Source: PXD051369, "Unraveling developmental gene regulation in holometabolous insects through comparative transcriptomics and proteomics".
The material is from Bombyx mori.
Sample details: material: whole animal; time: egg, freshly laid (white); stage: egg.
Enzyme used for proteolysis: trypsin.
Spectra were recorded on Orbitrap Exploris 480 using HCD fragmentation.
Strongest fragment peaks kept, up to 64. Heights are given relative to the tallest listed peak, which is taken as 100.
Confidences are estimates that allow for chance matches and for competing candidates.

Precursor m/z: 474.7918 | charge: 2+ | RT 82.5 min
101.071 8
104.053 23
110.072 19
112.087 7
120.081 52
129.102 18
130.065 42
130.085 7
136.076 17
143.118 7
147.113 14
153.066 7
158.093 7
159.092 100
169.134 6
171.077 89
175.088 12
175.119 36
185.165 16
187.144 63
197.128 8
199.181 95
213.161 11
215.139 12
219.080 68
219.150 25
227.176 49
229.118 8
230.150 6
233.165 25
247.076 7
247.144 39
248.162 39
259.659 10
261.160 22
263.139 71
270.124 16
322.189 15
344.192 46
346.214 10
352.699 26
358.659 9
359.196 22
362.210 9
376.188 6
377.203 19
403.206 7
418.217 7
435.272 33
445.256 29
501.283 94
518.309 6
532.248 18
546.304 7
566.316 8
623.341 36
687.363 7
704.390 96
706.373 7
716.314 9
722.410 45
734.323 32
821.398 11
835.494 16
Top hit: ILVFVETK (prob. 99%)
PTMs: none | Elemental formula: C46H77N9O12 | Calculated monoisotopic mass: 947.5692 Da | Precursor error: -0.1 ppm | Bonds covered: 6 of 7 | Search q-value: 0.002
What each peak is:
| m/z | ion |
|---|---|
| 120.081 | imm(F) |
| 129.102 | y1-H2O |
| 130.085 | y1-NH3 |
| 147.113 | y1 |
| 199.181 | a2 |
| 227.176 | b2 |
| 230.150 | y2-H2O |
| 248.162 | y2 |
| 346.214 | internal-VFV |
| 359.196 | y3-H2O |
| 376.188 | internal-FVE |
| 377.203 | y3 |
| 623.341 | y5 |
| 722.410 | y6 |
| 835.494 | y7 |